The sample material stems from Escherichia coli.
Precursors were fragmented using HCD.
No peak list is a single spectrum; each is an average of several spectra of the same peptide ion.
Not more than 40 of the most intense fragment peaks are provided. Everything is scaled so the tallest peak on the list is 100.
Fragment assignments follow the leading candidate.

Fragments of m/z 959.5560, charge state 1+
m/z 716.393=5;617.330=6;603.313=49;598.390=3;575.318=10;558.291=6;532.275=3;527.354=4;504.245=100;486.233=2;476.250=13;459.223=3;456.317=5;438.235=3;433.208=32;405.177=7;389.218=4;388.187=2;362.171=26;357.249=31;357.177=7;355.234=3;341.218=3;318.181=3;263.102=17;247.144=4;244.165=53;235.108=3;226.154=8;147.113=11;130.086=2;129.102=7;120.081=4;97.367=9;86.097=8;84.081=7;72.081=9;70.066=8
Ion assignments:
147.11,y1 +K
244.17,y2 +P
357.25,y3 +L
456.32,y4 +V
527.35,y5 +A
598.39,y6 +A
263.10,b2 +DF
362.17,b3 +V
433.21,b4 +A
504.25,b5 +A
603.31,b6 +V
716.39,b7 +L
129.10,y1-H2O
226.15,y2-H2O
486.23,b5-H2O
235.11,a2
476.25,a5
575.32,a6
247.14,int. FV
318.18,int. FVA
341.22,int. VAAV
355.23,int. AAVL
389.22,int. FVAA
70.07,imm P
72.08,imm V
84.08,imm K-NH3
86.10,imm L/I
120.08,imm F
Shortlist:
#1 DFVAAVLPK (99%)
PTMs: none
Molecular formula: C46H74N10O12
Calculated mass: 958.5488 Da
Share of listed intensity explained: 90%
Bonds covered: 7 of 8